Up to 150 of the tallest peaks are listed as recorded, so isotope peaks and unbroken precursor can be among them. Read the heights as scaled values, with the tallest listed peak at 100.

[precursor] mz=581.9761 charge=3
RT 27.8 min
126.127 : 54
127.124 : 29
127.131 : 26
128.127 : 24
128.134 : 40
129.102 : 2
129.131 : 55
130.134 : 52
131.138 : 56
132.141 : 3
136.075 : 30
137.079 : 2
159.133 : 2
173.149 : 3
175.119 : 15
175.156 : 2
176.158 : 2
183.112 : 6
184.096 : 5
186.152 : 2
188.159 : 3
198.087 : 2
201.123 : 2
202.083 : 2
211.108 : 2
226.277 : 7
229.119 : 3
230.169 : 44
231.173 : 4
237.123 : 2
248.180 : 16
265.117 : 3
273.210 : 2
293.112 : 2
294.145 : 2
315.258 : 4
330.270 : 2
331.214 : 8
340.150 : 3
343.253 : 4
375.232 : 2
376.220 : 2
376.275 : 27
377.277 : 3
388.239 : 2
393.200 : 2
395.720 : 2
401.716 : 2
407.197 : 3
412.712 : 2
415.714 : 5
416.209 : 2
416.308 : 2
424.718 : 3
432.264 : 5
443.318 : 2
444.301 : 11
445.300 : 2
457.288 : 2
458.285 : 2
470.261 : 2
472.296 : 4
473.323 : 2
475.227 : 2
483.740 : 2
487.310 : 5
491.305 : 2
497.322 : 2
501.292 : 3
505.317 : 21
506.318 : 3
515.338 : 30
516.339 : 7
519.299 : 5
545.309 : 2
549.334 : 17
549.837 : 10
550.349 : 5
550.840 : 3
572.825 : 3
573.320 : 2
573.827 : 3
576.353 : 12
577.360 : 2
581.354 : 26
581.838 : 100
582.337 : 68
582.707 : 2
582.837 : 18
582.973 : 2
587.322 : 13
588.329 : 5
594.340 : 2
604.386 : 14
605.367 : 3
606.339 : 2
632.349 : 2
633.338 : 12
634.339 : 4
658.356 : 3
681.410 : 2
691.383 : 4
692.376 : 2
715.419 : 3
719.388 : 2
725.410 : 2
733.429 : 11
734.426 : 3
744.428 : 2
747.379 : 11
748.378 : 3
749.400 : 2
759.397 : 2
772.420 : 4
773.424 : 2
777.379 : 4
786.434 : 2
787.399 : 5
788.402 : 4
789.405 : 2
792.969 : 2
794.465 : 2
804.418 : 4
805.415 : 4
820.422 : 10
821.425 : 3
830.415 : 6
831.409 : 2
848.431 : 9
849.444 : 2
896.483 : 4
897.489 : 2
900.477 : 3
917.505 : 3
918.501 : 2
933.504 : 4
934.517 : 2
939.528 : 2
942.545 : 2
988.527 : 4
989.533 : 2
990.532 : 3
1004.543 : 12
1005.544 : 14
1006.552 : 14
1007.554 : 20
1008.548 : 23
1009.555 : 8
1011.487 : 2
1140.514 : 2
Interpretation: [TMT6plex]-TTSNNTYEVEK[TMT6plex]
Certainty: 0.99
Not ruled out: none
Formula: C69[13C]8H124N16[15N]2O27
Bond coverage: 10 of 10
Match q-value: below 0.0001
From protein: DNA-directed RNA polymerase III subunit RPC1 (POLR3A, O14802)
Precursor neutral mass: 1742.906 Da
Order taken from the database: none
Identified fragments: 376.275 = y1 | 505.317 = y2 | 604.386 = y3 | 733.429 = y4 | 896.483 = y5 | 331.214 = b1 | 432.264 = b2 | 519.299 = b3 | 633.338 = b4 | 747.379 = b5 | 848.431 = b6 | 1011.487 = b7 | 1140.514 = b8 | 487.310 = y2-H2O | 715.419 = y4-H2O | 501.292 = b3-H2O | 830.415 = b6-H2O | 491.305 = a3 | 719.388 = a5 | 136.075 = imm Y | 230.169 = cleaved tag | 126.127 = tag reporter | 127.124 = tag reporter | 127.131 = tag reporter | 128.127 = tag reporter | 128.134 = tag reporter | 129.131 = tag reporter | 130.134 = tag reporter | 131.138 = tag reporter | 132.141 = tag reporter 13C | 137.079 = imm Y 13C | 231.173 = cleaved tag 13C | 377.277 = y1 13C | 506.318 = y2 13C | 634.339 = b4 13C | 734.426 = y4 13C | 748.378 = b5 13C | 897.489 = y5 13C

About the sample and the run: Organism(s): Homo sapiens. The sample: strain: SaOS-2; material: osteosarcoma cells; tmt mix: MST4 overexpression and empty vector control, three replicates each. The peptides result from digestion with trypsin. How were the spectra acquired? On Orbitrap Fusion, using HCD.